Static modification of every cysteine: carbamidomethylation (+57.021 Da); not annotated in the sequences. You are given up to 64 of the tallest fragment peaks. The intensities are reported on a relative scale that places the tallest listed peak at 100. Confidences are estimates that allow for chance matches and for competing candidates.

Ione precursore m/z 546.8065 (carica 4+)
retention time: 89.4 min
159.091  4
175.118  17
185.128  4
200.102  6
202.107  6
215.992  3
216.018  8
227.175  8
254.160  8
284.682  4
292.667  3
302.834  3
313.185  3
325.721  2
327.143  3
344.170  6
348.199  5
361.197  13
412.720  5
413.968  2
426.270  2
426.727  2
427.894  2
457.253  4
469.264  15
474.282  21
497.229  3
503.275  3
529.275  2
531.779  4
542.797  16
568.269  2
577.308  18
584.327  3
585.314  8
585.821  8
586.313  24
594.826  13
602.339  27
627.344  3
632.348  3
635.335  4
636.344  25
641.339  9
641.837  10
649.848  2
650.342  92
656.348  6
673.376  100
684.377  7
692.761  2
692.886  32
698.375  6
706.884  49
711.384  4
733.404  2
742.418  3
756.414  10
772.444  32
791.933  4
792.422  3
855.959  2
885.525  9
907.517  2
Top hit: RPGLRDELFSQLVAQLWR
Confidence in the match: almost certain
PTMs: none | Formula: C99H158N30O26 | Monoisotopic mass: 2183.1964 Da | Error: +0.2 ppm | Source protein: Myosin XVB (Myo15b, I7HPW8) | Residues: 1547-1564 | Species: Mus musculus | Precursor neutral mass: 2183.197 Da | Residues whose order the peaks leave open: R1-P2, G3-D6
Labelled peaks:
159.091: W immonium
175.118: y1
200.102: int(AQ)
254.160: b2
313.185: int(AQL)
344.170: y2-17
348.199: b6^2+
361.197: y2
412.720: b7^2+
457.253: y3-17
469.264: b8^2+
474.282: y3
542.797: b9^2+
577.308: b10-18^2+
584.327: y4-18
585.314: y4-17
586.313: b10^2+
602.339: y4
641.339: b11-18^2+
641.837: b11-18^2+ iso1
650.342: b11^2+
656.348: y5-17
673.376: y5
698.375: b12-17^2+
706.884: b12^2+
756.414: b13^2+
772.444: y6
791.933: b14^2+
855.959: b15^2+
885.525: y7

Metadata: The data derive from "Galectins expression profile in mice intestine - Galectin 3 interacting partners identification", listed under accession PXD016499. The sample was taken from Mus musculus. Recorded for this sample: strain: C57BL/6; material: jejunum enterocytes. Digestion enzyme: trypsin. Fragmented using HCD.